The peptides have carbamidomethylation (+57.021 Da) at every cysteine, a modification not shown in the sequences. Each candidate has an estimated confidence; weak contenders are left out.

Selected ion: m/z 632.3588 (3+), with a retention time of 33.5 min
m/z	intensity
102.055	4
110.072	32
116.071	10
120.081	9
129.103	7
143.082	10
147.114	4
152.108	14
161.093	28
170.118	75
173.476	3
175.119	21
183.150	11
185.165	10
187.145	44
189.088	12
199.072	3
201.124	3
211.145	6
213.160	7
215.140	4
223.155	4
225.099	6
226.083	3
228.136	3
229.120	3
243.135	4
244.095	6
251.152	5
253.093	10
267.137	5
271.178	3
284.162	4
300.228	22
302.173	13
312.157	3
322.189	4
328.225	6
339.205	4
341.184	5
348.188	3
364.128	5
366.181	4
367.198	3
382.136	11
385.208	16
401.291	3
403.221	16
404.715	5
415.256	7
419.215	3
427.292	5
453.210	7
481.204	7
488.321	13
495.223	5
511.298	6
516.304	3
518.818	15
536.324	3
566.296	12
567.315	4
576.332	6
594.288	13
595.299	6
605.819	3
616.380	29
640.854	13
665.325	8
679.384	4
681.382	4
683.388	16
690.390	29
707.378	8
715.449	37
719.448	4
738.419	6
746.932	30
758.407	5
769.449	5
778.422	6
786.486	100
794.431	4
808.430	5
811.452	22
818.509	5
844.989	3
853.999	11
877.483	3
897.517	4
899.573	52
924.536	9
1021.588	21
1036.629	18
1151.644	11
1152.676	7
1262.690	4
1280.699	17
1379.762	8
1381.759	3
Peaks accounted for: y1 at 175.119, y3 at 401.291, y4 at 488.321, y5 at 616.380, y6 at 715.449, y7 at 786.486, y8 at 899.573, y9 at 1036.629, y9++ at 518.818, y10++ at 576.332, y11 at 1280.699, y11++ at 640.854, y12 at 1379.762, y12++ at 690.390, y13++ at 746.932, y14++ at 853.999, y15++ at 897.517, b2 at 189.088, b3 at 403.221, b4 at 516.304, y2-NH3 at 271.178, y11-H2O at 1262.690, y12-H2O++ at 681.382, y13-NH3++ at 738.419, y14-H2O++ at 844.989, b3-H2O at 385.208, a2 at 161.093, int. LV-CO at 185.165, int. SL at 201.124, int. LV at 213.160, int. HL-CO at 223.155, int. DH-CO at 225.099, int. VQ at 228.136, int. VE at 229.120, int. HL at 251.152, int. DH at 253.093, int. SK[+86.0368]-H2O at 284.162, int. K[+86.0368]L-CO at 300.228, int. SK[+86.0368] at 302.173, int. HLA at 322.189, int. K[+86.0368]L at 328.225, int. EDH-H2O at 364.128, int. DHL at 366.181, int. EDH at 382.136, int. SK[+86.0368]L at 415.256, int. K[+86.0368]LV at 427.292, int. VEDH at 481.204, int. EDHL at 495.223, E immonium at 102.055, H immonium at 110.072
Best candidate: TSK[+86.0368]LVEDHLAVQSLIR - fairly high, 90%
Modifications: hydroxyisobutyrylation on K3
Elemental formula: C83H143N23O27
Theoretical neutral mass: 1894.0524 Da
Precursor error: +1.2 ppm
Backbone bonds with an ion: 14 of 15
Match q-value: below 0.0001
From protein: 2-oxoglutarate dehydrogenase-like, mitochondrial (Ogdhl, E9Q7L0)
Protein positions: 107-122
Organism: Mus musculus
Residues the ladder does not order: none

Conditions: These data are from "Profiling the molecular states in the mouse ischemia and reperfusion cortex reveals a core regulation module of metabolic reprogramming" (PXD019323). The sample is from Mus musculus. Digestion was done with trypsin. How were the spectra acquired? On Q Exactive Plus, using HCD.